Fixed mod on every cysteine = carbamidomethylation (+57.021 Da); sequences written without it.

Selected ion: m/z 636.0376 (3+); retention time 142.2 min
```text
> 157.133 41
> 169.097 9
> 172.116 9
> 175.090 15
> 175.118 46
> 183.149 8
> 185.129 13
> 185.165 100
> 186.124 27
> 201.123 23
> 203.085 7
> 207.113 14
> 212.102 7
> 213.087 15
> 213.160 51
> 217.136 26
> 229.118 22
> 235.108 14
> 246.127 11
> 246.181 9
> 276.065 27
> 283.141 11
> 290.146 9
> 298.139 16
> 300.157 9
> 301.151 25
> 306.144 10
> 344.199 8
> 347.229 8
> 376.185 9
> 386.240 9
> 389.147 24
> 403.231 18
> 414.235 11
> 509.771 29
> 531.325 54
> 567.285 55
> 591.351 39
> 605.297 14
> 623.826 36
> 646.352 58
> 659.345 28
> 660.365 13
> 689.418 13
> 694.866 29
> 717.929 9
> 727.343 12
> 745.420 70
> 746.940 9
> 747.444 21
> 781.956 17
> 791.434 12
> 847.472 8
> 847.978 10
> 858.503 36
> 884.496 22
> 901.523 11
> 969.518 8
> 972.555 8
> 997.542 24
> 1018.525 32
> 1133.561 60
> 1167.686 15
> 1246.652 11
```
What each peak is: 246.18 [y2 +VK]; 347.23 [y3 +T]; 591.35 [y5 +PF]; 747.44 [y7 +GV]; 884.50 [y8 +H]; 1167.69 [y11 +GLL]; 689.42 [y13++ +PL]; 717.93 [y14++ +G]; 781.96 [y16++ +AG]; 847.47 [y17++ +M]; 213.16 [b2 +LV]; 344.20 [b3 +M]; 185.17 [a2]; 212.10 [int(GGP)]; 283.14 [int(AGGP)]; 847.98 [y17++ 13C]
Rank 1: LVMAGGPLGLLHGVPFTVK [99%]
Modified residues: none
Elemental formula: C90H148N22O21S
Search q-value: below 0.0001
Measured neutral mass: 1905.091 Da
Residues whose order the peaks leave open: L1-V2, A4-G5, P7-L8, G9-L11, G13-V14, P15-F16, V18-K19

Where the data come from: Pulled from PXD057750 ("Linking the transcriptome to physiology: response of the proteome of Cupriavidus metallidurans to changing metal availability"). The sample comes from Cupriavidus metallidurans CH34. The sample: medium: Tris-buffered mineral salt medium with sodium gluconate. Proteins were digested with trypsin. Peptides were fragmented with HCD and the spectra were recorded on Orbitrap Exploris 480.